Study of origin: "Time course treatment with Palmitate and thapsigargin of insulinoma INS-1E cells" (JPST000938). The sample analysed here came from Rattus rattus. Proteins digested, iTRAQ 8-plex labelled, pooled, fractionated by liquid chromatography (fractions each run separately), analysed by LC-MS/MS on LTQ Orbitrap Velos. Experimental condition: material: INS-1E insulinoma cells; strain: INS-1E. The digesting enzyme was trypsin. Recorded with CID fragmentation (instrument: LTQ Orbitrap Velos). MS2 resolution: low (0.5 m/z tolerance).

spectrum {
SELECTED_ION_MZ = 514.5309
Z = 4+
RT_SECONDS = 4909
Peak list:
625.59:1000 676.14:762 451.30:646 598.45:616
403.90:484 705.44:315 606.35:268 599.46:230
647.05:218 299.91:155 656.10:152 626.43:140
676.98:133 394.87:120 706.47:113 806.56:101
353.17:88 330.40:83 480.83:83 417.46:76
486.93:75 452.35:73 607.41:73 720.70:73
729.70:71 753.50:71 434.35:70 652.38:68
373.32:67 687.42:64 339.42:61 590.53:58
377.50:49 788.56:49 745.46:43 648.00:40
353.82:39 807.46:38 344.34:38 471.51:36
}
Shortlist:
  [iTRAQ8plex]-EDGVTPFM[Oxidation]IFFK[iTRAQ8plex] (0.99)
PTMs: an iTRAQ 8-plex tag on the N-terminus, oxidation on M8 and an iTRAQ 8-plex tag on K12
Chemical formula: C83[13C]14H147N19[15N]2O25S
Precursor error: -3.1 ppm
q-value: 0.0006
Neutral mass: 2054.094 Da
Order not shown by the fragments: E1-G3, P6-I9
Annotation: 299.91 [y2²⁺], 373.32 [y3²⁺], 403.90 [b5²⁺], 451.30 [y1], 598.45 [y2], 606.35 [b3], 607.41 [b3 13C], 625.59 [y7²⁺], 647.05 [b9-H2O²⁺], 656.10 [b9²⁺], 676.14 [y8²⁺], 687.42 [b4-H2O], 705.44 [b4], 706.47 [b4 13C], 745.46 [y3], 788.56 [b5-H2O], 806.56 [b5], 807.46 [b5 13C]